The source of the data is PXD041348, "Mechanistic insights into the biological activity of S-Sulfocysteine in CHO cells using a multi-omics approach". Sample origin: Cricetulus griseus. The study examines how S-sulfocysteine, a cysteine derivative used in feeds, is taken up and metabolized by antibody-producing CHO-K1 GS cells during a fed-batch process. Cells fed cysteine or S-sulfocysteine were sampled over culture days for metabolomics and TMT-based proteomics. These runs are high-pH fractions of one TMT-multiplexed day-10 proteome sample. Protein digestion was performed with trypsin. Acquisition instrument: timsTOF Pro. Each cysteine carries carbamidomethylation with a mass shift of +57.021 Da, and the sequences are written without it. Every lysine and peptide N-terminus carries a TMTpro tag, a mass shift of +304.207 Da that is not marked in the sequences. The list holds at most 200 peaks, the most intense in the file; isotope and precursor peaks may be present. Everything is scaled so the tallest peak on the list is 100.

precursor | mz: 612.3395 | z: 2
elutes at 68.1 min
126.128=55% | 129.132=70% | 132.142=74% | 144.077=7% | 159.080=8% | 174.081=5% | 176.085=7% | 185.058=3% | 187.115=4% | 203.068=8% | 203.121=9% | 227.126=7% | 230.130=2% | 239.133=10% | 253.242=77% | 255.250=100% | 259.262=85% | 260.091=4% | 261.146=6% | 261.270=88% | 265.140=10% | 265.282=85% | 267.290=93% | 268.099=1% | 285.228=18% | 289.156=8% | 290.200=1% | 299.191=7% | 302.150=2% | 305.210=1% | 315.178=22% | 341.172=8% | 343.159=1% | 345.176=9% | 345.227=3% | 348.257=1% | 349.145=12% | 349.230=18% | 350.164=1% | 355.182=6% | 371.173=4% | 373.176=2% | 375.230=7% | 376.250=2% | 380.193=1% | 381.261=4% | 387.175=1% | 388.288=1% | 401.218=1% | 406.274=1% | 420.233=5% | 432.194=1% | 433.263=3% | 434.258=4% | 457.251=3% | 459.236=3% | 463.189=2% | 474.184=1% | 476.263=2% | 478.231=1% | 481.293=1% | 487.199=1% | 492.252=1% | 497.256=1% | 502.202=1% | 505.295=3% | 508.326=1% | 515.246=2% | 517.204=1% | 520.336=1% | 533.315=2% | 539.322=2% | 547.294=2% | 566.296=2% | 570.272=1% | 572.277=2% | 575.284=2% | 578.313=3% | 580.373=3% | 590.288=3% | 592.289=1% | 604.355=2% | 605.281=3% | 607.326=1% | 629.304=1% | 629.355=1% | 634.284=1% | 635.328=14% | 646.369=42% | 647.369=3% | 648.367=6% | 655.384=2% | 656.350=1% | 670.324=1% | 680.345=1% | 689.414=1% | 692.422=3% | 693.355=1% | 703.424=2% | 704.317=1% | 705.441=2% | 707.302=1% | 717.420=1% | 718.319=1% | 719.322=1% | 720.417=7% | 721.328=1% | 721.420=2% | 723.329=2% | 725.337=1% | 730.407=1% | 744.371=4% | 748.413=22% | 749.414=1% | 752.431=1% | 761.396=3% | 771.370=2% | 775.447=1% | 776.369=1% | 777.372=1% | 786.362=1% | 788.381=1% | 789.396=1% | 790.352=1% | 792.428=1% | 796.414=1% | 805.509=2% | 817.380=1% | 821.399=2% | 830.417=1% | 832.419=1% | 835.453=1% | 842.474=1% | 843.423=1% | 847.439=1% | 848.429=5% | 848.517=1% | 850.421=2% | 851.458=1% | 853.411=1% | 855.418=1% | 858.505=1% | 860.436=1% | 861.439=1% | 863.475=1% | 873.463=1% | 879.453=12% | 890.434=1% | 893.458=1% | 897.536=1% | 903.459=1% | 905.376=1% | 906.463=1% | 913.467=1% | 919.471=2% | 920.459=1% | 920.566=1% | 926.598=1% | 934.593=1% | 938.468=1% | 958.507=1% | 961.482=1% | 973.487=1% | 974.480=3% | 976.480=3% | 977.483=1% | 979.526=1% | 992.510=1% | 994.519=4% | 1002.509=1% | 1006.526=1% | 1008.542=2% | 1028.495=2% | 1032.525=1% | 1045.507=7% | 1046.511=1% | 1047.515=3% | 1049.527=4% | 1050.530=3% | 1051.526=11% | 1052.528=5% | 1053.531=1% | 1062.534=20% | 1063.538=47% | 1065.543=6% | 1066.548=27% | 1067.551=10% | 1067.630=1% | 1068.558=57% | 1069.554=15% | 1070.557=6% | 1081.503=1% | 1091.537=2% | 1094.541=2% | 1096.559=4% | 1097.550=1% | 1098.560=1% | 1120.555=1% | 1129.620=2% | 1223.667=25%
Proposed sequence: ASDGIMVAR - 70%
Precursor neutral mass: 1222.664 Da
Marked peaks:
| m/z | ion |
|---|---|
| 126.13 | reporter ion |
| 129.13 | reporter ion |
| 132.14 | reporter ion |
| 315.18 | y6-NH3++ |
| 345.23 | y3 |
| 348.26 | a1 |
| 376.25 | b1 |
| 459.24 | y4-NH3 |
| 476.26 | y4 |
| 578.31 | b3 |
| 635.33 | b4 |
| 646.37 | y6 |
| 647.37 | y6 13C |
| 720.42 | a5 |
| 721.42 | a5 13C |
| 730.41 | b5-H2O |
| 744.37 | y7-NH3 |
| 748.41 | b5 |
| 749.41 | b5 13C |
| 761.40 | y7 |
| 830.42 | y8-H2O |
| 848.43 | y8 |
| 851.46 | a6 |
| 879.45 | b6 |
| 1223.67 | p |